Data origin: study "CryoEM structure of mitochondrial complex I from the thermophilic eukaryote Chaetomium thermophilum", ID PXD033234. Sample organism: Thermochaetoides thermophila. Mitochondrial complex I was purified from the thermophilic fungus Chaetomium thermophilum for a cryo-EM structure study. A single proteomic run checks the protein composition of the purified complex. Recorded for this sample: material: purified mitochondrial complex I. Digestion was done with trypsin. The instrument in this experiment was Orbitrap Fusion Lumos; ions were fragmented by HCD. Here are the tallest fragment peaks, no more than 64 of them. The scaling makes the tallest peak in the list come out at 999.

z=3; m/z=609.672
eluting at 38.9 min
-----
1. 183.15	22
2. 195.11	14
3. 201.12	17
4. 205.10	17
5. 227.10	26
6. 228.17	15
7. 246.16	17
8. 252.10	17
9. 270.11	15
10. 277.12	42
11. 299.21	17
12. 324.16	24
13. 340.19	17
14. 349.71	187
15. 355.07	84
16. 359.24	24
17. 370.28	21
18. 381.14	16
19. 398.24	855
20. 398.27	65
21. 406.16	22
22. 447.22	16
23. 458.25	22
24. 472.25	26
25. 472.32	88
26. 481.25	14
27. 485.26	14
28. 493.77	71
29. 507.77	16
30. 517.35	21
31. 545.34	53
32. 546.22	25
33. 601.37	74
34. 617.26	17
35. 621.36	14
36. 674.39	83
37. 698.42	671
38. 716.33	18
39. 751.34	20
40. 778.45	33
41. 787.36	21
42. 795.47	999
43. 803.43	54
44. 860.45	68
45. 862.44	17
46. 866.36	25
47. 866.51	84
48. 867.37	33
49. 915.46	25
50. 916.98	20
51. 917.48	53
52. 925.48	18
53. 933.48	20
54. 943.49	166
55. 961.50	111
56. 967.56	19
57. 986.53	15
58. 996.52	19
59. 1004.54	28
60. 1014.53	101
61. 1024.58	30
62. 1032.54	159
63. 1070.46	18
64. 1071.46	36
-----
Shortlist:
* KVAVFEEGTAPPELLAR | very strong
Chemical formula: C83H135N21O25
Share of listed intensity explained: 86%
Bonds covered: 14 of 16
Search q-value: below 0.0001
Protein: Putative transporter protein (CTHT_0004080, G0RZT1)
Position in protein: 700-716
Species: Chaetomium thermophilum
Precursor neutral mass: 1825.994 Da
Explained peaks:
246.16: y2
359.24: y3
472.32: y4
601.37: y5
698.42: y6
349.71: y6++
795.47: y7
398.24: y7++
866.51: y8
967.56: y9
1024.58: y10
228.17: b2
299.21: b3
398.27: b4
545.34: b5
674.39: b6
803.43: b7
860.45: b8
961.50: b9
481.25: b9++
1032.54: b10
778.45: y7-NH3
943.49: b9-H2O
472.25: b9-H2O++
1014.53: b10-H2O
507.77: b10-H2O++
370.28: a4
517.35: a5
1004.54: a10
195.11: int. PP
227.10: int. PE
277.12: int. FE
324.16: int. PPE
340.19: int. PEL
406.16: int. FEE
447.22: int. AVFE
621.36: int. PPELLA